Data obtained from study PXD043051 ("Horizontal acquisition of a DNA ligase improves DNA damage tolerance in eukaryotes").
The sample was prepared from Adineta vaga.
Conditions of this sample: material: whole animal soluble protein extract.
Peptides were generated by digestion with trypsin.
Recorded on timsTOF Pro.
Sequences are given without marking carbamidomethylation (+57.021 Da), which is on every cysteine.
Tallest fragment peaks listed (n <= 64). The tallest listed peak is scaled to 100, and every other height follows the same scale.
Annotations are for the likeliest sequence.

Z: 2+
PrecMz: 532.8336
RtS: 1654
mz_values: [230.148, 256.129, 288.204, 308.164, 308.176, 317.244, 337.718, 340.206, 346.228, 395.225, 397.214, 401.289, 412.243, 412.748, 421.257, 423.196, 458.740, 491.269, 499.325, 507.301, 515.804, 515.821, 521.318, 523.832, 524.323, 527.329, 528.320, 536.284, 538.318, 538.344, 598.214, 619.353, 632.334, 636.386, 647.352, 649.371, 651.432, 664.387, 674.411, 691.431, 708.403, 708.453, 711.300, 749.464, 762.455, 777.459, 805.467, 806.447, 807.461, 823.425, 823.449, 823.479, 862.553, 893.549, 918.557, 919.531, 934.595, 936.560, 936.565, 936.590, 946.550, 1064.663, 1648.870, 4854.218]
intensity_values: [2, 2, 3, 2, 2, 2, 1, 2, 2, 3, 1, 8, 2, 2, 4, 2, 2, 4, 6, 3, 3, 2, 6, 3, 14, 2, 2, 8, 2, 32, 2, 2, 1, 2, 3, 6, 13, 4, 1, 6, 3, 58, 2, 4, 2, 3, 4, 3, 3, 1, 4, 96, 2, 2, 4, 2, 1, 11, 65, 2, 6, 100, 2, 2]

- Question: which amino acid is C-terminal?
  Arginine, symbol R.

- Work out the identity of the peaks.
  {"y2": 288.20, "b4-17": 397.21, "y3": 401.29, "y7^2": 412.24, "internal-GLHI": 421.26, "internal-DGLH": 423.20, "a5": 499.33, "y4-17": 521.32, "parent-18^2": 523.83, "parent-17^2": 524.32, "b5": 527.33, "y4": 538.34, "a6": 636.39, "b6-17": 647.35, "y5": 651.43, "b6": 664.39, "y6-17": 691.43, "y6": 708.45, "a7": 749.46, "b7": 777.46, "y7-18": 805.47, "y7-17": 806.45, "y7": 823.48, "y8-18": 918.56, "y8-17": 919.53, "y8": 936.56, "parent": 1064.66}

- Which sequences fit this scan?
  KLDGLHIIR
Reliability: very high, 99%
Competing matches: none close

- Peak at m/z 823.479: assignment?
  m/z: 823.479 | Ion: y7 | Description: the last 7 residues (DGLHIIR), charge 1+

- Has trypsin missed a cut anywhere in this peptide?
  1, after K1.